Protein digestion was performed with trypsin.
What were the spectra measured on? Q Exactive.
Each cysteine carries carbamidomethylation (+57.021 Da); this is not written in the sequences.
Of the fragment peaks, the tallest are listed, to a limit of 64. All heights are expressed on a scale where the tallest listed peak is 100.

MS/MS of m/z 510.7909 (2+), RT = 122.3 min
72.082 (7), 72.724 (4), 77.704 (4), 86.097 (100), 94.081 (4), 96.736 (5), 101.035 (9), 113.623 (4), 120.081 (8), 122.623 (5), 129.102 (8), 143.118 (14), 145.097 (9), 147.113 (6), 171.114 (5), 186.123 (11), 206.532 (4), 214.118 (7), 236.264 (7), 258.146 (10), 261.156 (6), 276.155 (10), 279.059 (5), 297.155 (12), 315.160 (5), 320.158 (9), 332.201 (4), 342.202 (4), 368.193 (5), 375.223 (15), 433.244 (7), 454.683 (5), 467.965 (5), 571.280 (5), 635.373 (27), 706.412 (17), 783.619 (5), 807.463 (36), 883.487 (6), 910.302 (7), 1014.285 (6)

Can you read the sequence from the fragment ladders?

The neutral mass calculated from the precursor m/z 510.7909 and charge 2+ is 1019.567 Da.

From the C-terminus, the y series, with water plus one proton (19.018) as its origin:
y1 147.113: +128.095 = K
y2 276.155: +129.042 = E
y3 375.223: +99.068 = V
y5 635.373: +260.150 = a gap, perhaps F + L/I
y6 706.412: +71.039 = A
y7 807.463: +101.051 = T
Mass difference, last y ion to MH+: 213.11 = a gap, perhaps G + R, or N + V

b ladder as read from the N-terminus, with a proton (1.007) as the base:
b1 101.035: +100.028 = G with the terminal +43.01
b2 214.118: +113.083 = L/I
b3 315.160: +101.042 = T

These steps get as far as [+43.0058]-GLTA<gap 260.150>VEK, leaving the gaps open. L is written for L/I.

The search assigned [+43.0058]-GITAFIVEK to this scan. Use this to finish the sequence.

FI weighs 260.152, for the gap of 260.150.
Calculated mass 1019.565 Da; observed 1019.567 Da.

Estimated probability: 85%
Identified fragments:
- imm V, 72.082
- imm L/I, 86.097
- b1+, 101.035
- imm F, 120.081
- y1-H2O+, 129.102
- y1+, 147.113
- a2+, 186.123
- b2+, 214.118
- y2-H2O+, 258.146
- y2+, 276.155
- b3-H2O+, 297.155
- b3+, 315.160
- internal TAF, 320.158
- internal IVE, 342.202
- b4-H2O+, 368.193
- y3+, 375.223
- internal ITAF, 433.244
- y5+, 635.373
- y6+, 706.412
- y7+, 807.463